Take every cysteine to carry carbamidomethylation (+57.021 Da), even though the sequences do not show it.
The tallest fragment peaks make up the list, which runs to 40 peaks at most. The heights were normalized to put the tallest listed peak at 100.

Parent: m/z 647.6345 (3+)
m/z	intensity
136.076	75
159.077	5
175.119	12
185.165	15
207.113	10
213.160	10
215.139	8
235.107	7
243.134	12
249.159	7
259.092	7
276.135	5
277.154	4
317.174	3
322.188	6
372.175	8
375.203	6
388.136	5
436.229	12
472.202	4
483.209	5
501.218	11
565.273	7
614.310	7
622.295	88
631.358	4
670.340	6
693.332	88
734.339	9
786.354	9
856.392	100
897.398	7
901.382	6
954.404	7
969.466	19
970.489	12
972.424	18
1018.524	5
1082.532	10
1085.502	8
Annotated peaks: {"136.076": "immonium Y", "175.119": "y1", "207.113": "internal-YA-CO", "215.139": "a2", "235.107": "internal-YA", "243.134": "b2", "249.159": "internal-IY-CO", "259.092": "internal-EE", "277.154": "internal-IY", "322.188": "y2", "372.175": "b3", "388.136": "internal-EEE", "436.229": "y3", "483.209": "b4-H2O", "501.218": "b4", "565.273": "y4", "614.310": "b5", "622.295": "y5", "693.332": "y6", "786.354": "b7", "856.392": "y7", "901.382": "b8", "954.404": "b9-H2O", "972.424": "b9", "1085.502": "b10"}
Possible peptides:
1. IEEELGDN[Deamidated]AIYAGENFR (very high, 98%)
Mods: deamidation on N8 | Chemical formula: C84H125N21O32 | Error: +0.9 ppm | Intensity explained: 81% | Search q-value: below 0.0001 | Organism: Sordaria macrospora

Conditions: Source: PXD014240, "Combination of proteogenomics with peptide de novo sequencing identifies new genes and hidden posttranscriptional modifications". The sample comes from Sordaria macrospora. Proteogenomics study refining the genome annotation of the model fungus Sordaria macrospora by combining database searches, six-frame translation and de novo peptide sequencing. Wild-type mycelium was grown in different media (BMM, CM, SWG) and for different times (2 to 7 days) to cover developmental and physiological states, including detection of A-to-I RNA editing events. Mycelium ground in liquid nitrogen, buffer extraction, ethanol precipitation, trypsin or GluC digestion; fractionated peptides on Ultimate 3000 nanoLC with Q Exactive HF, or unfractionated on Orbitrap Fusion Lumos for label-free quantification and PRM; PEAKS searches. The protein sample was treated with trypsin for digestion.